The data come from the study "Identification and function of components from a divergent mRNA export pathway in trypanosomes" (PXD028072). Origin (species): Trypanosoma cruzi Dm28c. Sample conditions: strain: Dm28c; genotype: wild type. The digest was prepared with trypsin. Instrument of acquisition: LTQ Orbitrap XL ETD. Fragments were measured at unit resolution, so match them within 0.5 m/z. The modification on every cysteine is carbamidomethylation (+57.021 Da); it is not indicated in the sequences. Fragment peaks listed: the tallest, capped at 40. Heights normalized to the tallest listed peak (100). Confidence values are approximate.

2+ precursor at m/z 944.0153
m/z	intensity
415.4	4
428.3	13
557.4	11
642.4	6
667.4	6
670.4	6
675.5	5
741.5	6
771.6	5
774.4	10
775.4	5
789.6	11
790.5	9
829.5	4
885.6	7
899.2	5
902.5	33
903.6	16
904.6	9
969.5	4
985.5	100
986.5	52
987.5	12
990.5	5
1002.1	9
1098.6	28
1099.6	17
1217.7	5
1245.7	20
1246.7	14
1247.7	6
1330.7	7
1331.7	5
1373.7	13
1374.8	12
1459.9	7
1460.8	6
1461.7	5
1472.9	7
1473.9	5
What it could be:
* VMAIVQFLPM[+15.9949]ALEGPVR - 99%
PTMs: oxidation on M10
Calculated monoisotopic mass: 1886.0158 Da
Intensity explained: 80%
Source protein: Gim5A protein (TCDM_00118, V5BTC6)
Stretches of unproven order: V1-I4, P9-M10, G14-R17
Annotated peaks:
415.4	4	b(4)
428.3	13	y(4)
557.4	11	y(5)
642.4	6	b(6)
667.4	6	unknown
670.4	6	y(6)
675.5	5	unknown
741.5	6	y(7)
771.6	5	b(7)-H2O
774.4	10	unknown
775.4	5	unknown
789.6	11	b(7)
790.5	9	unknown
829.5	4	unknown
885.6	7	unknown
899.2	5	unknown
902.5	33	b(8)
903.6	16	b(8) isotope
904.6	9	unknown
969.5	4	unknown
985.5	100	y(9)
986.5	52	y(9) isotope
987.5	12	unknown
990.5	5	unknown
1002.1	9	unknown
1098.6	28	y(10)
1099.6	17	y(10) isotope
1217.7	5	b(11)
1245.7	20	y(11)
1246.7	14	y(11) isotope
1247.7	6	unknown
1330.7	7	b(12)
1331.7	5	b(12) isotope
1373.7	13	y(12)
1374.8	12	y(12) isotope
1459.9	7	b(13)
1460.8	6	b(13) isotope
1461.7	5	unknown
1472.9	7	y(13)
1473.9	5	y(13) isotope